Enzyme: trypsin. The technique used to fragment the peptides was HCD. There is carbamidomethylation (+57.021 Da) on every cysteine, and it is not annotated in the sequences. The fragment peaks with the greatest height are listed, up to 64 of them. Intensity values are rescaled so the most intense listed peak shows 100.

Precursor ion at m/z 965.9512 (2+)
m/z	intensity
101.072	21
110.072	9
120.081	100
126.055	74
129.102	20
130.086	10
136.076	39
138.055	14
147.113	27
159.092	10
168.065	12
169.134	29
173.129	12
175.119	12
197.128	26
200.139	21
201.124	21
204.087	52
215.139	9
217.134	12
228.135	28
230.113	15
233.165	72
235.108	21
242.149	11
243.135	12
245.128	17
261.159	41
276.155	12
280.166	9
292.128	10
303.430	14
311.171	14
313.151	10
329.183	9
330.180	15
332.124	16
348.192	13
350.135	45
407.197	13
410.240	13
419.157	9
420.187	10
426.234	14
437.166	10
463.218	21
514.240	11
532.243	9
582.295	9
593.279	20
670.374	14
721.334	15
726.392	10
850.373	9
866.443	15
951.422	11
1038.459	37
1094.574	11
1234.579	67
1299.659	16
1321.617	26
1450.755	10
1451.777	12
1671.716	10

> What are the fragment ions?
m/z 147.113: y1+
m/z 276.155: y2+
m/z 407.197: y3+
m/z 593.279: y4+
m/z 721.334: y5+
m/z 850.373: y6+
m/z 951.422: y7+
m/z 1038.459: y8+
m/z 1234.579: y10+
m/z 1321.617: y11+
m/z 261.159: b2+
m/z 348.192: b3+
m/z 463.218: b4+
m/z 129.102: y1-H2O+
m/z 130.086: y1-NH3+
m/z 330.180: b3-H2O+
m/z 233.165: a2+
m/z 332.124: int FSD-H2O
m/z 350.135: int FSD
m/z 437.166: int SDFS
m/z 101.072: Imm-Q
m/z 120.081: Imm-F
m/z 159.092: Imm-W

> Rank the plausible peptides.
LFSDFSPVSTEQWMEK (prob. 99%)

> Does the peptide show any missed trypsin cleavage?
None.